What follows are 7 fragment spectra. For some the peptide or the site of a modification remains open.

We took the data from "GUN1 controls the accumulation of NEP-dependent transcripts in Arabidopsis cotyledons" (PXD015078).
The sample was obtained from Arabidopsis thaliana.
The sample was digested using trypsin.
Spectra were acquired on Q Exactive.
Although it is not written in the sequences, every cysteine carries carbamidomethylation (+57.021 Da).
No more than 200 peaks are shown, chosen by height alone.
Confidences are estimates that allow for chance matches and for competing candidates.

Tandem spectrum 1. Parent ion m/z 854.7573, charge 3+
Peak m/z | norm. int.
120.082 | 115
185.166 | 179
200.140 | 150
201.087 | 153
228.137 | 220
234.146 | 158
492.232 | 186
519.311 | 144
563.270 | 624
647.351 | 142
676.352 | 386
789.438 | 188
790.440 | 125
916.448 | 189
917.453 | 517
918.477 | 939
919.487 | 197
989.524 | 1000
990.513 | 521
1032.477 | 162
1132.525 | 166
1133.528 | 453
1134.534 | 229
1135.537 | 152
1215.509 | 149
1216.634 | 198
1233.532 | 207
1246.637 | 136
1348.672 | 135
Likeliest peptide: DKDGLQADTDSSINIAEILAEESK (strong)
Monoisotopic mass: 2561.2344 Da
Precursor mass error: +6.1 ppm
Observed mass: 2561.250 Da
Residues the ladder does not order: D1-S12, N14-I15, S23-K24
Peak identities: IN-CO internal = 200.140, AE internal = 201.087, IN internal = 228.137, y2 = 234.146, y4 = 492.232, y5 = 563.270, y6 = 676.352, y7 = 789.438, y7 iso1 = 790.440, y8 = 918.477, y8 iso1 = 919.487, y9 = 989.524, b12-H2O = 1215.509, y11 = 1216.634, b12 = 1233.532

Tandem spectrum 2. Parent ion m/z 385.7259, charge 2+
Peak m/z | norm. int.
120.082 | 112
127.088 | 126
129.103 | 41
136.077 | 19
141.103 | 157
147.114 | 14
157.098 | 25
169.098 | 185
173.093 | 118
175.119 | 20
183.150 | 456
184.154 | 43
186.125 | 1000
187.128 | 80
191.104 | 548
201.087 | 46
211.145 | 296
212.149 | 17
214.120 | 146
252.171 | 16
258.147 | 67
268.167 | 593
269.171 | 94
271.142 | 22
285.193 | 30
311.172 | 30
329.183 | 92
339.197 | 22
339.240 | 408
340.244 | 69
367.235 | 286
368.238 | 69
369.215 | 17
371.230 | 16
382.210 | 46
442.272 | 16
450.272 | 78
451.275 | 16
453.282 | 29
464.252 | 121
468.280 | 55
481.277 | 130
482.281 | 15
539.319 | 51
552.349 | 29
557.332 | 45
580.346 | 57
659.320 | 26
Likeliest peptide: NVPIGVTA (strong)
Monoisotopic mass: 769.4334 Da
Precursor mass error: +5.0 ppm
Observed mass: 769.437 Da
Residues the ladder does not order: N1-V2, I4-G5, T7-A8
Peak identities: GV-CO internal = 129.103, GV internal = 157.098, y2-H2O = 173.093, PI-CO internal = 183.150, PI-CO internal iso1 = 184.154, a2 = 186.125, a2 iso1 = 187.128, y2 = 191.104, PI internal = 211.145, PI internal iso1 = 212.149, b2 = 214.120, GVT internal = 258.147, PIG internal = 268.167, PIG internal iso1 = 269.171, b3 = 311.172, y4-H2O = 329.183, VPIG internal = 367.235, VPIG internal iso1 = 368.238, IGVT internal = 371.230, y5-H2O = 442.272, a5 = 453.282, b5-NH3 = 464.252, PIGVT internal = 468.280, b5 = 481.277, b5 iso1 = 482.281, y6-H2O = 539.319, a6 = 552.349, y6 = 557.332, b6 = 580.346

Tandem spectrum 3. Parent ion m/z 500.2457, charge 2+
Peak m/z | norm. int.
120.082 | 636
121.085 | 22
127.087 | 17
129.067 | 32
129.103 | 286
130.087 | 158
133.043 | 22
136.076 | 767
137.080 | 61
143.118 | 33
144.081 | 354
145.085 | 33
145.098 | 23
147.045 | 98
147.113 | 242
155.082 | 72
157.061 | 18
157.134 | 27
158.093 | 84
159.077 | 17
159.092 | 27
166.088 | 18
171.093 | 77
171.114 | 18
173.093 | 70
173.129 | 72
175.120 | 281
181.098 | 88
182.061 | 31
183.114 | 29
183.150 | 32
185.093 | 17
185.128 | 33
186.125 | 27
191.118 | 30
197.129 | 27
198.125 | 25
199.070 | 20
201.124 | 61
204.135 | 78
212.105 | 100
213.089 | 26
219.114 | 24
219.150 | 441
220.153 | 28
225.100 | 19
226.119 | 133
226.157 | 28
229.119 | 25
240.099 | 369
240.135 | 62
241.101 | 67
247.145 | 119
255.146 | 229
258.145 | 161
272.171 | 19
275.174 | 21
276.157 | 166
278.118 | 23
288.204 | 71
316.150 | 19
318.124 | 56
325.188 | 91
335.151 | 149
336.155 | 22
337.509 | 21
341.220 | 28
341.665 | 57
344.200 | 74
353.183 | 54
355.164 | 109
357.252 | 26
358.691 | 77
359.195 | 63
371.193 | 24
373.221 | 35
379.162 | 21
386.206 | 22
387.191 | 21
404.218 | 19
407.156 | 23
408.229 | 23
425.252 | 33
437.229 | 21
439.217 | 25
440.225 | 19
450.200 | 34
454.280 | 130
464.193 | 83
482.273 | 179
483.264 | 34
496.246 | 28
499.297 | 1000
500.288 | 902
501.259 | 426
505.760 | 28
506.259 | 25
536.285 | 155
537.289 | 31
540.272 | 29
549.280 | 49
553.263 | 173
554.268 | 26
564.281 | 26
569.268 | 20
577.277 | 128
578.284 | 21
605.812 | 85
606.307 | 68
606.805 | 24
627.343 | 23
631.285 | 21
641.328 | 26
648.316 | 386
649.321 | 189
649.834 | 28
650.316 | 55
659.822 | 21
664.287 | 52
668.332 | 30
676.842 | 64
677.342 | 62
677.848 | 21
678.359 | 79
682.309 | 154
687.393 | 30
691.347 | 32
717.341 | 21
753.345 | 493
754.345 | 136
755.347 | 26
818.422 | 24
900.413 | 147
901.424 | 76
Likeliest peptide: VFAEGGYEK (very strong)
Monoisotopic mass: 998.4709 Da
Precursor mass error: +5.9 ppm
Observed mass: 998.477 Da
Residues the ladder does not order: none
Peak identities: imm. F = 120.082, imm. F iso1 = 121.085, y1-H2O = 129.103, y1-NH3 = 130.087, imm. Y = 136.076, imm. Y iso1 = 137.080, y1 = 147.113, a2 = 219.150, a2 iso1 = 220.153, b2 = 247.145, y2-H2O = 258.145, y2 = 276.157, EGGY internal = 407.156, y3 = 439.217, y4 = 496.246, y5 = 553.263, y5 iso1 = 554.268, y6-H2O = 664.287, y6 = 682.309, y7 = 753.345, y7 iso1 = 754.345, y7 iso2 = 755.347, y8 = 900.413, y8 iso1 = 901.424

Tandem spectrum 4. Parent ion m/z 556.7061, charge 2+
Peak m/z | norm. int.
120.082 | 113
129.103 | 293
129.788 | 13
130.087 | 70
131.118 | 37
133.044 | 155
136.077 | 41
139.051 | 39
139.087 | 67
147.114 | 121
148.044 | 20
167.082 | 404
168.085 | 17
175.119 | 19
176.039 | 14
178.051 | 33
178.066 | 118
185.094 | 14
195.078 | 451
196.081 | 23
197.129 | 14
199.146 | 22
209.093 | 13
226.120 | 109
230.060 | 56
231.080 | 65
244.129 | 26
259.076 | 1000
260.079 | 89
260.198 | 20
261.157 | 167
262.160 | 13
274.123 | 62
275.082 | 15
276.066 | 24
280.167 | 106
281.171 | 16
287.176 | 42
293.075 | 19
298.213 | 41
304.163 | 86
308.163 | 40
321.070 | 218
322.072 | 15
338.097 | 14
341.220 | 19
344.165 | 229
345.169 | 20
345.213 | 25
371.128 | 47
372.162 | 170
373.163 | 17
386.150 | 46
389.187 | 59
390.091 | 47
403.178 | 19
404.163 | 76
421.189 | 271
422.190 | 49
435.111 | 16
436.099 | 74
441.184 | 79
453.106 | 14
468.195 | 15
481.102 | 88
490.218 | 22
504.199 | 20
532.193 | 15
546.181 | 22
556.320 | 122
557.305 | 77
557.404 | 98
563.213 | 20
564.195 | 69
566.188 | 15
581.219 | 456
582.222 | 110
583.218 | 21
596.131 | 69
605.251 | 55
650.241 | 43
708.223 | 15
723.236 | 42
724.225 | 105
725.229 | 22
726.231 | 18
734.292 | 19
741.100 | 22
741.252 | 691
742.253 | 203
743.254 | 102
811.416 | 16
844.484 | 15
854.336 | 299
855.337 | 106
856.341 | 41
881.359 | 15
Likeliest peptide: (pyro)-QM(ox)ICCCNK (very strong)
Monoisotopic mass: 1111.3919 Da
Precursor mass error: +5.2 ppm
Observed mass: 1111.398 Da
Residues the ladder does not order: Q1-M2
Peak identities: y1-H2O = 129.103, y1-NH3 = 130.087, imm. C(cam) = 133.044, y1 = 147.114, b2-CH4SO = 195.078, b2-CH4SO iso1 = 196.081, a2 = 231.080, y2-NH3 = 244.129, b2 = 259.076, b2 iso1 = 260.079, y2 = 261.157, y2 iso1 = 262.160, IC internal = 274.123, CN internal = 275.082, CC-CO internal = 293.075, b3-CH4SO = 308.163, CC internal = 321.070, CC internal iso1 = 322.072, a3 = 344.165, a3 iso1 = 345.169, y5++ = 371.128, b3 = 372.162, b3 iso1 = 373.163, y3-H2O = 403.178, y3-NH3 = 404.163, y3 = 421.189, y3 iso1 = 422.190, CCN internal = 435.111, b4-CH4SO = 468.195, CCC internal = 481.102, a4 = 504.199, b4 = 532.193, y4-H2O = 563.213, y4-NH3 = 564.195, y4 = 581.219, y4 iso1 = 582.222, y5-NH3 = 724.225, y5-NH3 iso1 = 725.229, y5-NH3 iso2 = 726.231, y5 = 741.252, y5 iso1 = 742.253, y5 iso2 = 743.254, y6 = 854.336, y6 iso1 = 855.337, y6 iso2 = 856.341

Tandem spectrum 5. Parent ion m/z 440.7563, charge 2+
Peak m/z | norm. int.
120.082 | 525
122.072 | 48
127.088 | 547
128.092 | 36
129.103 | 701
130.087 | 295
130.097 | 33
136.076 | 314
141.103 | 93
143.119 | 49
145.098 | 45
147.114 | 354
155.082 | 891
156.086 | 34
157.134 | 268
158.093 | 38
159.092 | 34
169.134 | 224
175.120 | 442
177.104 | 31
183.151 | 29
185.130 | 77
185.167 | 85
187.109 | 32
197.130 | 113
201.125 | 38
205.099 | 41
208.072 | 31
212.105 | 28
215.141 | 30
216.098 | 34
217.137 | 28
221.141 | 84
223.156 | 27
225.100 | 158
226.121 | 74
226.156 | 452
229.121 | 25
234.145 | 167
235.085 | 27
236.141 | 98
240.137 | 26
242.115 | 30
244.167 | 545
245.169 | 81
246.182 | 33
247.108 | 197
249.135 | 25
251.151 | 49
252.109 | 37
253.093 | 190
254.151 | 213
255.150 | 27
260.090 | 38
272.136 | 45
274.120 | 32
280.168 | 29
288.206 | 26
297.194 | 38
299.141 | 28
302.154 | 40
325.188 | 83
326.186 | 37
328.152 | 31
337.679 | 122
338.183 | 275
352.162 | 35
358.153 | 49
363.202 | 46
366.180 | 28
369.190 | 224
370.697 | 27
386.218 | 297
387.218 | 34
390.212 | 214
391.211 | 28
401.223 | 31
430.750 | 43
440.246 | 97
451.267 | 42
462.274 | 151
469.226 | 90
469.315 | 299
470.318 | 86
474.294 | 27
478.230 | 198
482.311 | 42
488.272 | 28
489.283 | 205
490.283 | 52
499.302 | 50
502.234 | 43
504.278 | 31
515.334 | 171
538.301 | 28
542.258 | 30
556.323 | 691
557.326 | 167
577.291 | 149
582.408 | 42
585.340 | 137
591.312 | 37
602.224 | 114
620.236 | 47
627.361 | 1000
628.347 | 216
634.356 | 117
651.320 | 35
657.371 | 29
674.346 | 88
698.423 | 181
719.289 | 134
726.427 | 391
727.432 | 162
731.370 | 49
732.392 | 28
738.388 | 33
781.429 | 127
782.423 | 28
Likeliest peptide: GPVAGIPNR (very strong)
Monoisotopic mass: 879.4926 Da
Precursor mass error: +6.1 ppm
Observed mass: 879.498 Da
Residues the ladder does not order: G1-P2, P7-N8
Peak identities: a2 = 127.088, a2 iso1 = 128.092, b2 = 155.082, b2 iso1 = 156.086, y1-NH3 = 158.093, y1 = 175.120, a3 = 226.156, b3-H2O = 236.141, b3 = 254.151, y2-NH3 = 272.136, a4 = 297.194, b4 = 325.188, y3-NH3 = 369.190, y3 = 386.218, y3 iso1 = 387.218, y4 = 499.302, y5 = 556.323, y5 iso1 = 557.326, y6 = 627.361, y7 = 726.427, y7 iso1 = 727.432

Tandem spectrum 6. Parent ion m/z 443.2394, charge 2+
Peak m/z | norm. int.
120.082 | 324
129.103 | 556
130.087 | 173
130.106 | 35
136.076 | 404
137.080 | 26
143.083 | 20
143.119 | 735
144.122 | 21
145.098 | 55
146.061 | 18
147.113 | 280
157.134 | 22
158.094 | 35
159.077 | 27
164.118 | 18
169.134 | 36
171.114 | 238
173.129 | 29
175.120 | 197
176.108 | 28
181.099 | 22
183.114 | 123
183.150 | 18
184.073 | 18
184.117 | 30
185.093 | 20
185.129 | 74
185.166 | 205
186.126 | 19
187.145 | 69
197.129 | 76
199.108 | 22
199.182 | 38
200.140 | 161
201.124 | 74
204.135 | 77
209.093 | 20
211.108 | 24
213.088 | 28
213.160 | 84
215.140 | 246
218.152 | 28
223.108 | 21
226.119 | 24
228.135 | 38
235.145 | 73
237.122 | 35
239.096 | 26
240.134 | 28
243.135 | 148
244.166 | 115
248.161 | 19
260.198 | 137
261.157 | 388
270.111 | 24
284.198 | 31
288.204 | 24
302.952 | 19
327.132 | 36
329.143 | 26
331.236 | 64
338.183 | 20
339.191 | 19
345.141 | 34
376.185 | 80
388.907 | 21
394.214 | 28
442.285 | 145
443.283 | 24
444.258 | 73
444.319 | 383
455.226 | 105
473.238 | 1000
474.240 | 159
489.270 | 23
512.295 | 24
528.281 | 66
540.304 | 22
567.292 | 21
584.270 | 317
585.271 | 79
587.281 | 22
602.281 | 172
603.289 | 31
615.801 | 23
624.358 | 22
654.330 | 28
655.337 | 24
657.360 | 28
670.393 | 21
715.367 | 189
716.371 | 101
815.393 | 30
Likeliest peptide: (ac)-KLEPDNK (weak); or (ac)-KLEDPNK (very weak)
Two adjacent residues could be the other way round.
Observed mass: 884.464 Da
Peak identities (top candidate): y1-H2O = 129.103, y1-NH3 = 130.087, y1-H2O iso1 = 130.106, a1 = 143.119, a1 iso1 = 144.122, y1 = 147.113, b1 = 171.114, PD-CO internal = 185.093, PD internal = 213.088, LE-CO internal = 215.140, y4++ = 237.122, LE internal = 243.135, y2 = 261.157, b2 = 284.198, PDN internal = 327.132, y3 = 376.185, y4-H2O = 455.226, y4 = 473.238, y4 iso1 = 474.240, y5-H2O = 584.270, y5-H2O iso1 = 585.271, y5 = 602.281, y5 iso1 = 603.289, y6 = 715.367, y6 iso1 = 716.371

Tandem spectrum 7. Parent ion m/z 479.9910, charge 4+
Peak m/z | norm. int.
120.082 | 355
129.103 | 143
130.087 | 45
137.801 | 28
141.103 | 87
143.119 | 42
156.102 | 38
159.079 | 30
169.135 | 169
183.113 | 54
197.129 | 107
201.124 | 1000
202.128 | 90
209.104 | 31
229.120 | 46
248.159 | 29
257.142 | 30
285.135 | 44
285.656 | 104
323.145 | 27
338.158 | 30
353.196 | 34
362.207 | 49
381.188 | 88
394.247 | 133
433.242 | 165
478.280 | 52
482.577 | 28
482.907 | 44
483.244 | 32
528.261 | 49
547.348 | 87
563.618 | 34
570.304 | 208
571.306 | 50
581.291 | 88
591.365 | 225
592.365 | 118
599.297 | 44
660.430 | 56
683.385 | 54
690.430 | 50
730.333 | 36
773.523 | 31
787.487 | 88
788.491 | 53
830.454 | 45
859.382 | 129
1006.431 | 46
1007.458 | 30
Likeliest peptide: DLSGVHFAMEFLHANTK (very strong)
Monoisotopic mass: 1915.9251 Da
Precursor mass error: +5.1 ppm
Observed mass: 1915.935 Da
Residues the ladder does not order: D1-L2, S3-V5, H6-F7, A8-E10, T16-K17
Peak identities: imm. F = 120.082, y1-H2O = 129.103, y1-NH3 = 130.087, a2 = 201.124, a2 iso1 = 202.128, HA internal = 209.104, b2 = 229.120, y2 = 248.159, HF-CO internal = 257.142, HF internal = 285.135, y5++ = 285.656, y3 = 362.207, SGVH internal = 381.188, y4 = 433.242, y12+++ = 482.577, y12+++ iso1 = 482.907, y12+++ iso2 = 483.244, y15+++ = 563.618, y5 = 570.304, y5 iso1 = 571.306, y10++ = 581.291, y6 = 683.385, y7 = 830.454